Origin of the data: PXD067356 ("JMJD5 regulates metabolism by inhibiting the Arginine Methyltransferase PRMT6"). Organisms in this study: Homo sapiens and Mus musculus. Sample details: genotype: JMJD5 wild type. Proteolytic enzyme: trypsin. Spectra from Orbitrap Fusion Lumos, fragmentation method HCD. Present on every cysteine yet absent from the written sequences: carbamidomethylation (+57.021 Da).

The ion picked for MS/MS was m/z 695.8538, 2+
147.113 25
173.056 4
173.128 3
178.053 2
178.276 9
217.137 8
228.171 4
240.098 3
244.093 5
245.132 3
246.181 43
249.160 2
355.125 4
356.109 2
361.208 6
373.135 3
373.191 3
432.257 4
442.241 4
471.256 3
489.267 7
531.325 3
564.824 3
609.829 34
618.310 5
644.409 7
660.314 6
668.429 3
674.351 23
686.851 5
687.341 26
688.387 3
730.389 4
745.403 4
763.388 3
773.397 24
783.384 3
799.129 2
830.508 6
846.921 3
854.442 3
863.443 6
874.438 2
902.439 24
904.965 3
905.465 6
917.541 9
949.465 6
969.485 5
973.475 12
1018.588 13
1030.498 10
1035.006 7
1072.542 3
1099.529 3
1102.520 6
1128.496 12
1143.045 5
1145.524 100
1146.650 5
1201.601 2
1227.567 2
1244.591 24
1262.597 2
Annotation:
147.113,y1
173.056,b1
217.137,int MI-CO
228.171,y2-H2O
244.093,int QD
245.132,int MI
246.181,y2
355.125,int EQD-H2O
361.208,y3
373.135,int EQD
442.241,b3
471.256,y4-H2O
489.267,y4
609.829,y10 2+
618.310,y5
660.314,b5
686.851,parent-H2O 2+
687.341,parent-NH3 2+
745.403,a6
773.397,b6
902.439,b7
949.465,y8
1030.498,b8
1128.496,b9-NH3
1145.524,b9
1227.567,b10-NH3
1244.591,b10
Sequence: [Carbamyl]-ELRSMIEQDVK (confidence 0.90)
Molecular formula: C57H99N17O21S
Theoretical neutral mass: 1389.6922 Da
Measured neutral mass: 1389.693 Da
Order not fixed by the main ion series: L2-R3, S4-M5